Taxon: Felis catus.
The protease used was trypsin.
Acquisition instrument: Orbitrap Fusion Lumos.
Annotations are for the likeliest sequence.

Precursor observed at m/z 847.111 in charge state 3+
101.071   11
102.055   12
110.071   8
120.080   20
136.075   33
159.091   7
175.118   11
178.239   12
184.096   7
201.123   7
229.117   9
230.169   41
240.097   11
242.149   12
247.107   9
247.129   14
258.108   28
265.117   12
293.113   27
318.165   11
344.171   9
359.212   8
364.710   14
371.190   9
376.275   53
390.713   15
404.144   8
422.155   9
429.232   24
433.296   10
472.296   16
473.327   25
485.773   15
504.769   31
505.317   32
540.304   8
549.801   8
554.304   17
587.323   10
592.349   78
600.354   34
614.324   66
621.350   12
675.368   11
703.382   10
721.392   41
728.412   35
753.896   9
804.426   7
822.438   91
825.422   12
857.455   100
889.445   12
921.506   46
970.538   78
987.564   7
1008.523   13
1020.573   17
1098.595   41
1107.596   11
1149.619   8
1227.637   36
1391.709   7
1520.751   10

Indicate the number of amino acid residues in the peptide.
The peptide has 17 residues.

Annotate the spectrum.
857.46 (b5) | 822.44 (y5) | 970.54 (b6) | 592.35 (y3) | 376.28 (y1) | 921.51 (y6) | 1098.60 (b7) | 230.17 (cleaved tag) | 721.39 (y4) | 1227.64 (b8) | 728.41 (b4) | 600.35 (b3) | 136.08 (immonium Y) | 505.32 (y2) | 258.11 (int(QE)) | 293.11 (int(EY)) | 429.23 (int(EVVT)) | 1020.57 (y7) | 472.30 (b2) | 242.15 (int(LQ)) | 102.06 (immonium E) | 265.12 (int(EY-CO)) | 101.07 (immonium Q) | 240.10 (int(QE-H2O)) | 703.38 (y4-H2O) | 422.16 (int(EYE)) | 229.12 (int(EV)) | 371.19 (int(QEL)) | 1149.62 (y8) | 404.14 (int(EYE-H2O)) | 359.21 (b1) | 804.43 (y5-H2O) | 201.12 (int(VT))

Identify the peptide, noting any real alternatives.
(tmt)-ELQQELQEYEVVTESEK(tmt)
Assignment confidence: 99%

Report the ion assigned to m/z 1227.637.
The peak at m/z 1227.637 belongs to b8, i.e. the first 8 residues (ELQQELQE), charge 1+.

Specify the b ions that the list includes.
b1, b2, b3, b4, b5, b6, b7 and b8.